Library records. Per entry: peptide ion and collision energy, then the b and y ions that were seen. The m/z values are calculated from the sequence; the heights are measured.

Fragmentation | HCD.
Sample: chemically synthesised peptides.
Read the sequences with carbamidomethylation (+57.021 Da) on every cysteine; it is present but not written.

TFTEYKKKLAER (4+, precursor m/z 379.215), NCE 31
(518.32 100) [y8++] (175.12 89) [y1] (633.36 75) [y10++] (422.58 71) [y10+++] (375.20 64) [y3] (488.28 64) [y4] (582.84 57) [y9++] (616.38 46) [y5]
(744.47 36) [y6] (436.79 32) [y7++] (471.60 29) [y11+++] (249.12 21) [b2] (345.88 21) [y8+++] (372.74 21) [y6++] (304.16 14) [y2] (308.69 7) [y5++]
(872.57 7) [y7] (388.90 4) [y9+++]

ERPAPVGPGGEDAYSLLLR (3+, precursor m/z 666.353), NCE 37
(707.38 100) [b7] (601.40 73) [y5] (764.47 66) [y6] (835.50 56) [y7] (650.36 54) [b6] (454.24 51) [b4] (950.53 51) [y8] (1193.62 38) [y11]
(175.12 37) [y1] (286.15 26) [b2] (514.37 24) [y4] (401.29 21) [y3] (1136.59 20) [y10] (276.15 15) [b5++] (288.20 15) [y2] (1162.55 14) [b12]
(1079.57 12) [y9] (918.48 11) [b10] (645.84 9) [y12++] (861.46 9) [b9] (1290.67 7) [y12] (1347.69 6) [y13] (551.29 5) [b5] (1047.52 4) [b11]
(1233.59 4) [b13] (354.20 3) [b7++] (431.23 3) [b9++] (383.20 2) [b3] (402.72 2) [b8++] (459.74 2) [b10++] (617.30 2) [b13++] (674.35 2) [y13++]
(581.78 1) [b12++] (1446.76 1) [y14]

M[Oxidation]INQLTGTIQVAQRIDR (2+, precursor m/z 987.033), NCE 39
(175.12 100) [y1] (261.13 20) [b2] (375.17 18) [b3] (913.52 16) [y16++] (628.86 15) [y11++] (856.97 15) [y15++] (403.23 11) [y3] (503.23 10) [b4]
(290.15 8) [y2] (679.38 8) [y12++] (735.92 8) [y13++] (600.35 7) [y10++] (1357.75 6) [y12] (758.43 5) [y6] (799.95 5) [y14++]

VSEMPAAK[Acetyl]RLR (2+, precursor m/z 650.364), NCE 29
(492.79 100) [y8++] (316.15 53) [b3] (427.27 52) [y7++] (853.54 43) [y7] (175.12 33) [y1] (600.83 17) [y10++] (557.31 13) [y9++] (1125.61 12) [b10]
(187.11 8) [b2] (447.19 7) [b4] (615.28 5) [b6]

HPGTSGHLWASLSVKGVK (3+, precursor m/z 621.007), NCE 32
(337.65 100) [b7++] (862.48 97) [y17++] (1074.63 82) [y10] (235.12 78) [b2] (888.55 75) [y9] (817.51 59) [y8] (787.38 50) [b8] (674.30 46) [b7]
(537.24 43) [b6] (813.95 40) [y16++] (617.40 39) [y6] (394.20 36) [b8++] (303.20 31) [y3] (147.11 23) [y1] (487.24 23) [b9++] (730.48 22) [y7]
(431.30 20) [y4] (522.75 16) [b10++] (1187.71 12) [y11] (269.12 11) [b6++] (537.82 9) [y10++]

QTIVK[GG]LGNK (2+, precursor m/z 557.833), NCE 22
(673.40 100) [y5] (772.47 67) [y6] (431.26 65) [y4] (885.55 57) [y7] (318.18 51) [y3] (230.11 35) [b2] (443.28 21) [y7++] (386.74 19) [y6++]
(343.20 14) [b3] (261.16 12) [y2] (147.11 11) [y1] (442.27 10) [b4] (986.60 9) [y8] (797.49 8) [b6] (684.40 6) [b5] (493.80 5) [y8++]
(968.55 5) [b8] (484.78 2) [b8++] (854.51 2) [b7]

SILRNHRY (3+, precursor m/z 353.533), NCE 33
(429.74 100) [y6++] (486.28 21) [y7++] (589.28 19) [y4] (475.24 9) [y3] (201.12 8) [b2] (373.20 7) [y5++] (338.18 6) [y2] (182.08 3) [y1]
(238.12 3) [y3++] (295.15 2) [y4++]

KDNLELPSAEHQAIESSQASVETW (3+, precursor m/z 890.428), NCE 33
(306.14 100) [y2] (205.10 95) [y1] (717.35 48) [b13++] (713.38 42) [b6] (773.90 34) [b14++] (838.42 34) [b15++] (681.84 25) [b12++] (600.30 19) [b5]
(881.93 19) [b16++] (989.48 14) [b18++] (925.45 10) [b17++] (244.13 9) [b2] (1025.00 9) [b19++] (471.26 8) [b4] (617.81 7) [b11++] (1068.51 7) [b20++]
(358.17 6) [b3] (435.19 6) [y3] (1097.55 5) [b10] (1234.61 5) [b11] (968.50 4) [b9] (1182.57 3) [b22++] (810.44 2) [b7] (897.47 2) [b8]
(1118.05 2) [b21++] (1362.66 2) [b12] (1433.70 2) [b13] (621.29 1) [y5] (930.42 1) [y17++]

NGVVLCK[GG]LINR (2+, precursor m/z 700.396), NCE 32
(1030.58 100) [y7] (1129.65 90) [y8] (271.14 84) [b3] (917.50 71) [y6] (172.07 39) [b2] (757.47 22) [y5] (289.16 18) [y2] (370.21 18) [b4]
(515.33 16) [y4] (402.25 15) [y3] (175.12 9) [y1] (515.79 9) [y7++] (459.25 8) [y6++] (565.33 7) [y8++] (643.37 5) [y10++] (1228.72 3) [y9]
(483.29 2) [b5] (614.86 2) [y9++] (1111.63 2) [b9] (885.46 1) [b7] (998.55 1) [b8]

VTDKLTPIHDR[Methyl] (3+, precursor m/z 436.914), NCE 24
(605.33 100) [y10++] (441.22 70) [y3] (554.81 63) [y9++] (651.36 53) [y5] (326.18 44) [y5++] (221.11 27) [y3++] (497.30 27) [y8++] (658.38 24) [b6]
(201.12 22) [b2] (752.40 22) [y6] (378.22 16) [b7++] (304.16 13) [y2] (554.30 13) [y4] (865.49 12) [y7] (189.13 11) [y1] (376.71 11) [y6++]
(868.51 8) [b8] (433.25 7) [y7++] (557.33 5) [b5] (503.29 4) [b9++] (329.69 2) [b6++] (434.76 2) [b8++] (444.25 2) [b4] (755.43 2) [b7]

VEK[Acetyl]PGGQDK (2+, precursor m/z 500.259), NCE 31
(601.29 100) [y6] (771.40 21) [y7] (399.22 19) [b3] (386.20 16) [y7++] (229.12 12) [b2] (504.24 9) [y5] (900.44 5) [y8] (301.15 4) [y6++]
(447.22 4) [y4] (147.11 3) [y1] (262.14 2) [y2] (450.72 1) [y8++]

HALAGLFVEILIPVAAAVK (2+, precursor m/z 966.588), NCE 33
(655.41 100) [y7] (209.10 72) [b2] (563.33 46) [b6] (1164.68 40) [b11] (1277.76 36) [b12] (393.22 35) [b4] (938.51 22) [b9] (582.84 20) [b11++]
(710.40 19) [b7] (1051.59 19) [b10] (994.67 18) [y10] (322.19 17) [b3] (1369.85 16) [y13] (809.47 15) [b8] (768.50 14) [y8] (526.30 12) [b10++]
(1123.71 12) [y11] (1222.78 12) [y12]